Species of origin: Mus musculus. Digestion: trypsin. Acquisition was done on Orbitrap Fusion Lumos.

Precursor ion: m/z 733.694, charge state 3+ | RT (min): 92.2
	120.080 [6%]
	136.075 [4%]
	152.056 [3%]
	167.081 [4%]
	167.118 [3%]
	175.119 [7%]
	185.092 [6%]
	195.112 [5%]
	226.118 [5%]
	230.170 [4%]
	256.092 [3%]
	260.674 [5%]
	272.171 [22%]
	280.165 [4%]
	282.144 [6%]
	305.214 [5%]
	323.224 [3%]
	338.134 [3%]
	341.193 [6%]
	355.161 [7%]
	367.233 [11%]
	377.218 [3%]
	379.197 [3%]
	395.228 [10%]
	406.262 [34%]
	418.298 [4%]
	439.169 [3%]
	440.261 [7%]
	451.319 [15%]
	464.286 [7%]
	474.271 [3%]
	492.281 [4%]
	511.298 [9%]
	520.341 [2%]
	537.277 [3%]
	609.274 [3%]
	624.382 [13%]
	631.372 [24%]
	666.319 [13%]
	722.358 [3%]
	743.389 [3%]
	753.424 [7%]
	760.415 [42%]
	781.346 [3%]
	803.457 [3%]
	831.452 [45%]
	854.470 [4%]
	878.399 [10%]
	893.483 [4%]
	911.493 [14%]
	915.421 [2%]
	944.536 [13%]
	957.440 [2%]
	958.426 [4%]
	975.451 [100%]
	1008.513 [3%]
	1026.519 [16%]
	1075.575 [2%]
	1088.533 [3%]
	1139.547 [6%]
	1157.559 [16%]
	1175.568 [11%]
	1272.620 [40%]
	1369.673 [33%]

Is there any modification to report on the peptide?
Yes, the peptide has a TMTpro tag on the N-terminus and phosphorylation on S15.

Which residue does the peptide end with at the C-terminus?
Arginine, symbol R.

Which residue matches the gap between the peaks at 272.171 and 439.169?
Measured gap 166.998 versus residue mass 166.998: a match to serine (S) with phosphorylation.

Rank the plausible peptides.
(tmtpro)-TPQEAIMDGTEIAVS(ph)PR, probability 0.99

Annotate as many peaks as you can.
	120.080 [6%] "n/a"
	136.075 [4%] "n/a"
	152.056 [3%] "n/a"
	167.081 [4%] "n/a"
	167.118 [3%] "n/a"
	175.119 [7%] "y1"
	185.092 [6%] "n/a"
	195.112 [5%] "n/a"
	226.118 [5%] "int(PQ)"
	230.170 [4%] "n/a"
	256.092 [3%] "n/a"
	260.674 [5%] "n/a"
	272.171 [22%] "y2"
	280.165 [4%] "n/a"
	282.144 [6%] "n/a"
	305.214 [5%] "intact tag"
	323.224 [3%] "n/a"
	338.134 [3%] "n/a"
	341.193 [6%] "y3-H3PO4"
	355.161 [7%] "int(PQE)"
	367.233 [11%] "n/a"
	377.218 [3%] "y7-H3PO4^2"
	379.197 [3%] "n/a"
	395.228 [10%] "n/a"
	406.262 [34%] "b1"
	418.298 [4%] "n/a"
	439.169 [3%] "y3"
	440.261 [7%] "y4-H3PO4"
	451.319 [15%] "n/a"
	464.286 [7%] "n/a"
	474.271 [3%] "n/a"
	492.281 [4%] "n/a"
	511.298 [9%] "y5-H3PO4"
	520.341 [2%] "n/a"
	537.277 [3%] "n/a"
	609.274 [3%] "y5"
	624.382 [13%] "y6-H3PO4"
	631.372 [24%] "b3"
	666.319 [13%] "n/a"
	722.358 [3%] "y6"
	743.389 [3%] "b4-NH3"
	753.424 [7%] "y7-H3PO4"
	760.415 [42%] "b4"
	781.346 [3%] "n/a"
	803.457 [3%] "a5"
	831.452 [45%] "b5"
	854.470 [4%] "y8-H3PO4"
	878.399 [10%] "n/a"
	893.483 [4%] "n/a"
	911.493 [14%] "y9-H3PO4"
	915.421 [2%] "n/a"
	944.536 [13%] "b6"
	957.440 [2%] "n/a"
	958.426 [4%] "n/a"
	975.451 [100%] "n/a"
	1008.513 [3%] "n/a"
	1026.519 [16%] "y10-H3PO4"
	1075.575 [2%] "b7"
	1088.533 [3%] "n/a"
	1139.547 [6%] "n/a"
	1157.559 [16%] "y11-H3PO4"
	1175.568 [11%] "n/a"
	1272.620 [40%] "n/a"
	1369.673 [33%] "n/a"

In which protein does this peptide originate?
E3 ubiquitin-protein ligase RING1 (Ring1, O35730), residues 24 to 40.

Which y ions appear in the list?
y1, y2, y3, y5 and y6.

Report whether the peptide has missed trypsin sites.
Count: 0.

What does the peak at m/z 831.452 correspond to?
That peak, m/z 831.452, is b5: the first 5 residues (TPQEA), charge 1+.